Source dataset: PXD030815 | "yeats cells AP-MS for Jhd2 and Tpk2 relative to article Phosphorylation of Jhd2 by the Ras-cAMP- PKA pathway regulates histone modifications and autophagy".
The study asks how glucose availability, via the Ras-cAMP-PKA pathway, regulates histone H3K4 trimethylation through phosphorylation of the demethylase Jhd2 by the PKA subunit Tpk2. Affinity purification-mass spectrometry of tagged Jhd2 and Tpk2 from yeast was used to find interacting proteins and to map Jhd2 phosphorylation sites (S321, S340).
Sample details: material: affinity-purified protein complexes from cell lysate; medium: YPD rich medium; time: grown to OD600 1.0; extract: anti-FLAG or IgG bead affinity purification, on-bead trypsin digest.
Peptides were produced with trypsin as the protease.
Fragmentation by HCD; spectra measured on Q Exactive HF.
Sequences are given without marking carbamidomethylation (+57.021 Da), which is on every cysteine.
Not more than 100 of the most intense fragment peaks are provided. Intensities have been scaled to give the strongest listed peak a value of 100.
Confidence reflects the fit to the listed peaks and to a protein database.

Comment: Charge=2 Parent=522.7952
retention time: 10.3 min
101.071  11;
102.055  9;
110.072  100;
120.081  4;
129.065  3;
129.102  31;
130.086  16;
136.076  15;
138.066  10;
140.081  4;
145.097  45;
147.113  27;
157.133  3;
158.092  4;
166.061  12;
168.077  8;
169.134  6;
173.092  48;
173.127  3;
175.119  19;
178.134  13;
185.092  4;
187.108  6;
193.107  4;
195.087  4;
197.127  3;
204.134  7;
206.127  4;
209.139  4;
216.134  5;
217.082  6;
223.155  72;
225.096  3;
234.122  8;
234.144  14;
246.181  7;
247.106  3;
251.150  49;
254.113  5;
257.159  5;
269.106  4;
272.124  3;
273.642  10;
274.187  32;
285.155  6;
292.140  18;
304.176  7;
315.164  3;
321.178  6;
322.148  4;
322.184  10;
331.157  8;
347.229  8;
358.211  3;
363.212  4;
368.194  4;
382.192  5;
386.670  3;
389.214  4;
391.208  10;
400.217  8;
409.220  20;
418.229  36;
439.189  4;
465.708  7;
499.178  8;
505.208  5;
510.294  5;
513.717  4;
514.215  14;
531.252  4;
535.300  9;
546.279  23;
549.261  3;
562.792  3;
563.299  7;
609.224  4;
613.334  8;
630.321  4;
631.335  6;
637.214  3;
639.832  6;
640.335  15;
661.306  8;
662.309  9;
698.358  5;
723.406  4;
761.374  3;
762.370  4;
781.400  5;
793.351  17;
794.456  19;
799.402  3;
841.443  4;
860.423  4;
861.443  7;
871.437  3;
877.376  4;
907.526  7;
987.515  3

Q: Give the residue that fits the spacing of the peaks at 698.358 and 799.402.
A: gap=101.044; residue=threonine (T); residue mass=101.048

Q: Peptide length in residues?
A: 10 residues in total.

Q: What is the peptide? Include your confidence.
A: HIAGGVYTVK
Estimated probability: 99%

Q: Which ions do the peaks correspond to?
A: [(110.072, "immonium H"), (129.102, "y1-H2O"), (130.086, "y1-NH3"), (136.076, "immonium Y"), (147.113, "y1"), (223.155, "a2"), (246.181, "y2"), (251.150, "b2"), (285.155, "AGGV internal"), (304.176, "b3-H2O"), (322.184, "b3"), (347.229, "y3"), (389.214, "y8-NH3^2"), (391.208, "b8-H2O^2"), (510.294, "y4"), (535.300, "b6"), (698.358, "b7"), (723.406, "y7"), (781.400, "b8-H2O"), (799.402, "b8"), (907.526, "y9")]